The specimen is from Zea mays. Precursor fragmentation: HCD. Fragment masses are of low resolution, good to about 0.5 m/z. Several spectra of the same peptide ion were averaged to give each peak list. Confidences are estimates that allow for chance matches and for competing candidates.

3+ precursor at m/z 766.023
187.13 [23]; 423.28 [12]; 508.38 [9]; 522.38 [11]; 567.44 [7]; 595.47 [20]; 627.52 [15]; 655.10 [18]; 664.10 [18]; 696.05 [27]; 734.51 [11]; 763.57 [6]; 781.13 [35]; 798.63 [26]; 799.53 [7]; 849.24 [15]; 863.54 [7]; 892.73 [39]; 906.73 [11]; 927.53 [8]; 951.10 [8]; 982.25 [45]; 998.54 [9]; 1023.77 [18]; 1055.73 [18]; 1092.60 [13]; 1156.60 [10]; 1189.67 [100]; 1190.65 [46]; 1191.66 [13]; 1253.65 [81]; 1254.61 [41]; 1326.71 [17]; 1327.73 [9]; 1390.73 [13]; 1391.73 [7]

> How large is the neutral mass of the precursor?
The value is 2295.047 Da, the product of (m/z − 1.00728) and 3.

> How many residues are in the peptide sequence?
Residue count: 21.

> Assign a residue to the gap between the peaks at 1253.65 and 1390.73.
The interval measures 137.08 and matches histidine (H), residue mass 137.06.

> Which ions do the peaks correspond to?
423.28	y_3+
522.38	y_4+
798.63	y_6+
927.53	y_7+
998.54	y_8+
1156.60	y_10+
1253.65	y_11+
627.52	y_11++
1390.73	y_12+
696.05	y_12++
781.13	y_14++
982.25	y_18++
655.10	y_18+++
1055.73	y_19++
187.13	b_2+
508.38	a_5+
799.53	y_6+ 13C
1254.61	y_11+ 13C
1391.73	y_12+ 13C

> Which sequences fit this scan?
ADFDSTVGIHPSAAEEFVTM(ox)R (prob. 99%)

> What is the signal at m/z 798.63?
Assignment for m/z 798.63: y_6+, i.e. the last 6 residues (EFVTMR), charge 1+.